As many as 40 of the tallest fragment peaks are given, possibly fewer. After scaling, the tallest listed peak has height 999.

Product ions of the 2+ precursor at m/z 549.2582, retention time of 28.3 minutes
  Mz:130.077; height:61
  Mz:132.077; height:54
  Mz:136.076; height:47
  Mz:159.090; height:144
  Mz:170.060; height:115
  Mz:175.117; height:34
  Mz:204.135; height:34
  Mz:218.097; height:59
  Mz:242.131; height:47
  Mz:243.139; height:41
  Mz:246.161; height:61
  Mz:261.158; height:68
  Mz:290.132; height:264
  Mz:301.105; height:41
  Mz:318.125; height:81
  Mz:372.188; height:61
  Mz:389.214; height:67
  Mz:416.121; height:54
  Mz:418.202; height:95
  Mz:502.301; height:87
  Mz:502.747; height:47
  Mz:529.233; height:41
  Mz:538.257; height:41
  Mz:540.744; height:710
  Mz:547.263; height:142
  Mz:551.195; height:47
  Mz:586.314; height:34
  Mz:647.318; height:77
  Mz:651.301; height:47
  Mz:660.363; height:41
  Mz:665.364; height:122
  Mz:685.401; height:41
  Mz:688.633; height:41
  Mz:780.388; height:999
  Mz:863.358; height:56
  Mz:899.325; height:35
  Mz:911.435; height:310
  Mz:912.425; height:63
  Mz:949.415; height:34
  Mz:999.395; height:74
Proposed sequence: WMDYIQNK - 99%
PTMs: none | Formula: C50H72N12O14S | Theoretical neutral mass: 1096.5012 Da | Backbone bonds with an ion: 6 of 7 | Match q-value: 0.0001 | Species: Actinidia chinensis | Precursor neutral mass: 1096.502 Da | Order not fixed by the main ion series: N7-K8
Peak identities:
136.076	Y immonium
159.090	W immonium
243.139	y4-17^2
261.158	y2
290.132	a2
318.125	b2
372.188	y3-17
389.214	y3
502.301	y4
540.744	prec-17^2
665.364	y5
780.388	y6
911.435	y7

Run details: The material is from Actinidia chinensis. Conditions of this sample: material: extracellular vesicles from pollen; treatment: germinated pollen; medium: germination medium (10% sucrose, boric acid, calcium nitrate). Enzymatic digestion was performed using trypsin. Spectra from TripleTOF 6600.